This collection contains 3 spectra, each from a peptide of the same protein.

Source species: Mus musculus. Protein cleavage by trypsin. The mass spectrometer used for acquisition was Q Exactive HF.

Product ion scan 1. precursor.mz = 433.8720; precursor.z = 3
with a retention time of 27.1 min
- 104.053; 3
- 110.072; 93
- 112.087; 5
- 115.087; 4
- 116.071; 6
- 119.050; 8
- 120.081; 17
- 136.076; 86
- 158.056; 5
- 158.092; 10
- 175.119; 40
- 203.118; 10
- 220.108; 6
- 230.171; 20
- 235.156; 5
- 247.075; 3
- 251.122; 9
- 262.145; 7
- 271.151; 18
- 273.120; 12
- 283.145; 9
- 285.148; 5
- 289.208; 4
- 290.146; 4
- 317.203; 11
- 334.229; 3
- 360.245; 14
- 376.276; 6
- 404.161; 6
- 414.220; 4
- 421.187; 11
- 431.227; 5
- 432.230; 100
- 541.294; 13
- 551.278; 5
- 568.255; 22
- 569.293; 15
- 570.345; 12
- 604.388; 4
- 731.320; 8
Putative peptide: (+229.16)-SDHYFMDR - 0.99
Peaks accounted for: [(175.119, "y1"), (290.146, "y2"), (421.187, "y3"), (568.255, "y4"), (731.320, "y5"), (317.203, "b1"), (432.230, "b2"), (569.293, "b3"), (285.148, "b3 2+"), (158.092, "y1-NH3"), (273.120, "y2-NH3"), (404.161, "y3-NH3"), (414.220, "b2-H2O"), (551.278, "b3-H2O"), (289.208, "a1"), (541.294, "a3"), (247.075, "int. MD"), (104.053, "immonium M"), (110.072, "immonium H"), (112.087, "immonium R-NH3"), (120.081, "immonium F"), (136.076, "immonium Y"), (230.171, "cleaved tag")]

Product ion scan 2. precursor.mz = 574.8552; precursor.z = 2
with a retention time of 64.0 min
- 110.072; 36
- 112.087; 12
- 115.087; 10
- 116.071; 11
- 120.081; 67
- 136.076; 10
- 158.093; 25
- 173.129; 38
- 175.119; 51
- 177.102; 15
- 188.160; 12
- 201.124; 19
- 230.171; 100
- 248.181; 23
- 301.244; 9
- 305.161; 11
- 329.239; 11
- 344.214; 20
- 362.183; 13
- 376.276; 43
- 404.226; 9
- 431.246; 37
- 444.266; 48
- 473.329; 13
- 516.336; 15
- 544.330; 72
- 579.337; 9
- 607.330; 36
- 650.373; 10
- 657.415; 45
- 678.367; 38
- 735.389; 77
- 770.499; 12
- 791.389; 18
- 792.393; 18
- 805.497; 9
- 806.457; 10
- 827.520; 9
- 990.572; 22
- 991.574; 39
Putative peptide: (+229.16)-NSLILGFR - 0.99
Peaks accounted for: [(175.119, "y1"), (805.497, "y7"), (344.214, "b1"), (431.246, "b2"), (544.330, "b3"), (657.415, "b4"), (770.499, "b5"), (827.520, "b6"), (158.093, "y1-NH3"), (305.161, "y2-NH3"), (362.183, "y3-NH3"), (516.336, "a3"), (112.087, "immonium R-NH3"), (120.081, "immonium F"), (230.171, "cleaved tag")]

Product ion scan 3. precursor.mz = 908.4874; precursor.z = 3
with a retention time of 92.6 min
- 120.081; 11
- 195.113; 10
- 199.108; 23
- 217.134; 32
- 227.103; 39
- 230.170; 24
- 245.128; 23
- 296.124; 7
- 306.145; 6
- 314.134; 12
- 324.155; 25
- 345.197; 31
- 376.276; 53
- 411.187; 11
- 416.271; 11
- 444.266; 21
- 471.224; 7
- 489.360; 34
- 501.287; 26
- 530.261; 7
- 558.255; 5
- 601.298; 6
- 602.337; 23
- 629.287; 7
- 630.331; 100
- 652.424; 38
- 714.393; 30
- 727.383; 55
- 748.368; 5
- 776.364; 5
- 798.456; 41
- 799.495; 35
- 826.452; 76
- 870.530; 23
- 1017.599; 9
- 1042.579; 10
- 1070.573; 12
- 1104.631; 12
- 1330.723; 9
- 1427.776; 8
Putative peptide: (+229.16)-DVGEPVPFPEPPESFAFYIK(+229.16) - 0.99
Peaks accounted for: [(376.276, "y1"), (489.360, "y2"), (652.424, "y3"), (799.495, "y4"), (870.530, "y5"), (1017.599, "y6"), (1104.631, "y7"), (1330.723, "y9"), (1427.776, "y10"), (714.393, "y10 2+"), (345.197, "b1"), (444.266, "b2"), (501.287, "b3"), (630.331, "b4"), (727.383, "b5"), (826.452, "b6"), (1070.573, "b8"), (416.271, "a2"), (602.337, "a4"), (798.456, "a6"), (1042.579, "a8"), (195.113, "int. PP"), (199.108, "int. EP-CO"), (217.134, "int. PF-CO"), (227.103, "int. EP"), (245.128, "int. PF"), (296.124, "int. PES-H2O"), (306.145, "int. SFA"), (314.134, "int. PES"), (324.155, "int. PEP"), (411.187, "int. PPES"), (471.224, "int. PFPE"), (558.255, "int. PPESF"), (120.081, "immonium F"), (230.170, "cleaved tag")]

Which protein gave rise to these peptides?
Leucine-rich PPR motif-containing protein, mitochondrial (Lrpprc, Q6PB66).

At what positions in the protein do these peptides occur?
SDHYFMDR (295-302), NSLILGFR (541-548), DVGEPVPFPEPPESFAFYIK (1363-1382).

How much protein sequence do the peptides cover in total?
The covered part amounts to 36 of 1392 residues (3%).